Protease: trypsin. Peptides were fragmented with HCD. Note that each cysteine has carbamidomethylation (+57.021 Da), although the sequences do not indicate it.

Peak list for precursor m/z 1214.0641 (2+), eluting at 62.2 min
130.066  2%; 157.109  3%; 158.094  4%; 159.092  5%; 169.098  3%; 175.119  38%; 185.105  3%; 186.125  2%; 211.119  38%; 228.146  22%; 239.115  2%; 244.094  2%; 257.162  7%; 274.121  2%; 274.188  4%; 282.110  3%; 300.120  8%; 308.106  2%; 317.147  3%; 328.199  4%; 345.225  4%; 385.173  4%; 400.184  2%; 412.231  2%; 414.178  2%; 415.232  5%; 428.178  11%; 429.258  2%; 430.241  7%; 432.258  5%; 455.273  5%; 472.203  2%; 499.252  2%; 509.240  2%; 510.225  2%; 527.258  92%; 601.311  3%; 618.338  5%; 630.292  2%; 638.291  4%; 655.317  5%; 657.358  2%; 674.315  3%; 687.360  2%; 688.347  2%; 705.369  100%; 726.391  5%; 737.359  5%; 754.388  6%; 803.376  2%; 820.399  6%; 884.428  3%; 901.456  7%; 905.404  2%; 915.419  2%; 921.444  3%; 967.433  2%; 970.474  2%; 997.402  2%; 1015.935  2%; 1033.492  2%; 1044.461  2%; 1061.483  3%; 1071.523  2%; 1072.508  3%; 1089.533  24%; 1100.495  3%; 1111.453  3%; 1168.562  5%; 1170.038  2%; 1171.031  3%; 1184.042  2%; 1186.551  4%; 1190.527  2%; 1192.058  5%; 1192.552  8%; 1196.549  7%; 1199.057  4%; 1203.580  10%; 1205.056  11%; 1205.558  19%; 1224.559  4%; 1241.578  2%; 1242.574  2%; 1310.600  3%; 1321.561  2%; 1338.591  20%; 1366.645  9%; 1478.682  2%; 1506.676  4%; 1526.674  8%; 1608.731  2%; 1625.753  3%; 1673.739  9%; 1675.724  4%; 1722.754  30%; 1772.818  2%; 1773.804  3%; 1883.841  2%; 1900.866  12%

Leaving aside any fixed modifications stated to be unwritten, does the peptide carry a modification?
None to report.

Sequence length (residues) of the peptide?
It has 21 residues.

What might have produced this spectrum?
* ARPSDQVFCYNPATDSWSAVR - near certain, 99%

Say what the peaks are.
157.109 y1-H2O
158.094 y1-NH3
159.092 Imm-W
169.098 internal-PA
175.119 y1
211.119 b2-NH3
228.146 b2
244.094 internal-DQ
257.162 y2-NH3
274.121 internal-SW
274.188 y2
282.110 internal-PSD-H2O
300.120 internal-PSD
308.106 internal-FC
328.199 y3-NH3
345.225 y3
385.173 internal-PATD
412.231 b4
415.232 y4-NH3
428.178 internal-PSDQ
432.258 y4
472.203 internal-PATDS
527.258 b5
601.311 y5-NH3
618.338 y5
638.291 b6-NH3
655.317 b6
674.315 internal-PSDQVF
687.360 y6-H2O
688.347 y6-NH3
705.369 y6
726.391 a7
737.359 b7-NH3
754.388 b7
803.376 y7-NH3
820.399 y7
884.428 b8-NH3
901.456 b8
905.404 b16++
921.444 y8
1033.492 a9
1044.461 b9-NH3
1061.483 b9
1071.523 y10-H2O
1072.508 y10-NH3
1089.533 y10
1100.495 y19++
1170.038 y20-NH3++
1186.551 y11-NH3
1196.549 a10
1203.580 y11
1205.056 prec-H2O++
1205.558 prec-NH3++
1224.559 b10
1310.600 a11
1321.561 b11-NH3
1338.591 b11
1366.645 y12
1478.682 a13
1506.676 b13
1526.674 y13
1673.739 y14
1722.754 b15
1772.818 y15
1883.841 y16-NH3
1900.866 y16

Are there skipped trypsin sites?
No.